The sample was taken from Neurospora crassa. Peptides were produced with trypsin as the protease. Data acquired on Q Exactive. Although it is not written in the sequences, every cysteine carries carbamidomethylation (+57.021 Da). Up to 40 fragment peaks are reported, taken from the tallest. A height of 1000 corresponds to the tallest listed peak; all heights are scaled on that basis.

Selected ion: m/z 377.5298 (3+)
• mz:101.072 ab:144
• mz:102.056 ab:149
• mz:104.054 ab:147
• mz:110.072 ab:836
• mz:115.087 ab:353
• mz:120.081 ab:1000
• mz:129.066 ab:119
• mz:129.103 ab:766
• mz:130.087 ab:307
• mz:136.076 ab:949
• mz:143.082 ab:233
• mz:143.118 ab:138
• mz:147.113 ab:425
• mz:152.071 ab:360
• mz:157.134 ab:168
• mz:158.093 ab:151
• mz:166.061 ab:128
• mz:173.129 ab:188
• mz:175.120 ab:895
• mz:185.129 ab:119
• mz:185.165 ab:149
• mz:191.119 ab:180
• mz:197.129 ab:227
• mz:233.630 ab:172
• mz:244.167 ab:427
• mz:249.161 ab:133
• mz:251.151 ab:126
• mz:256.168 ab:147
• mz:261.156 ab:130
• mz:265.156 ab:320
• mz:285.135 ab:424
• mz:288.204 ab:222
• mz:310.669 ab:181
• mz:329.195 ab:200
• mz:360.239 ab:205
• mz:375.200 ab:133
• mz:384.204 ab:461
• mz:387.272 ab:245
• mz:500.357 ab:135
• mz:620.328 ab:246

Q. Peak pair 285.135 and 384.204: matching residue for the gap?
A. The peaks are 99.069 apart, matching valine (V) with residue mass 99.068.

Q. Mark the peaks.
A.
- y1 +K, 147.113
- y2 +N, 261.156
- y3 +N, 375.200
- b2 +FH, 285.135
- b3 +V, 384.204
- y1-H2O, 129.103
- y1-NH3, 130.087
- immonium Q, 101.072
- immonium M, 104.054
- immonium H, 110.072
- immonium F, 120.081

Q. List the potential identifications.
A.
1. FHVMQLNNK: 0.99